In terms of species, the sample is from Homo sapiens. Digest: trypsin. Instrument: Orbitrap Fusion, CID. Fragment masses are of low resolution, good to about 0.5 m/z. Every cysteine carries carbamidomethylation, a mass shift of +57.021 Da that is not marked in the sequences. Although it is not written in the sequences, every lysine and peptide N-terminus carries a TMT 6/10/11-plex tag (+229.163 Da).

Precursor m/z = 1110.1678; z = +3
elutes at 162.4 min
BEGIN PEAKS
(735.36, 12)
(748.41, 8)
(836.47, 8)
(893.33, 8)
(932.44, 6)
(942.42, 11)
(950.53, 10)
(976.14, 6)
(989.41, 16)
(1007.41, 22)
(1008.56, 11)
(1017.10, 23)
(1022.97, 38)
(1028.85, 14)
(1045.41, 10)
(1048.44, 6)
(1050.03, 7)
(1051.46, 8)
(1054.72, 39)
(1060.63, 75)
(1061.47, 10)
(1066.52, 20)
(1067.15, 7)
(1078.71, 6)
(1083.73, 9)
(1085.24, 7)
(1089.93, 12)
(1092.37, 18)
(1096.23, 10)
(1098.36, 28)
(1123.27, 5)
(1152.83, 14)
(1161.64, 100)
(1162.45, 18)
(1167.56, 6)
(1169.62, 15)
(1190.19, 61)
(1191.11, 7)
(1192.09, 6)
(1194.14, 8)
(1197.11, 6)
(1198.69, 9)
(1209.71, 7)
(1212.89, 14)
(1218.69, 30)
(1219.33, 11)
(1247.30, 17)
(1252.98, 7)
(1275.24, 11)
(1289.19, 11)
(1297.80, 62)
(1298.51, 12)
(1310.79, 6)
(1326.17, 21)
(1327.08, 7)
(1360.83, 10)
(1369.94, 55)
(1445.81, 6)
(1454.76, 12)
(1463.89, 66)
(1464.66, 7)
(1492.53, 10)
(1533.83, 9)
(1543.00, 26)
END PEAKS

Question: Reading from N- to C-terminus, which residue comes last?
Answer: Leucine or isoleucine, i.e. L/I.

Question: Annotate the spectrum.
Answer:
  735.36 y8
  836.47 y9
  893.33 y10
  950.53 y11
  1007.41 y12
  1445.81 y16
  1066.52 y22++
  1161.64 b17++
  1190.19 b18++
  1218.69 b19++
  1247.30 b20++
  1297.80 b21++
  1326.17 b22++
  1369.94 b23++
  1463.89 b25++
  1492.53 b26++
  1543.00 b27++
  932.44 y11-H2O
  989.41 y12-H2O
  1275.24 y25-H2O++
  1209.71 b19-H2O++
  1360.83 b23-H2O++
  1454.76 b25-H2O++
  1533.83 b27-H2O++
  1008.56 y12 isotope

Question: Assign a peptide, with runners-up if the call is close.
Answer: ECENCDCLQGFQLTHSLGGGTGSGMGTLL, probability 99%

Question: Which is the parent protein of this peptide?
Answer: Tubulin beta-3 chain (TUBB3, Q13509), residues 123 to 151.

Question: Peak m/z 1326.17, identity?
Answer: Assignment for m/z 1326.17: b22++, i.e. the first 22 residues (ECENCDCLQGFQLTHSLGGGTG), charge 2+.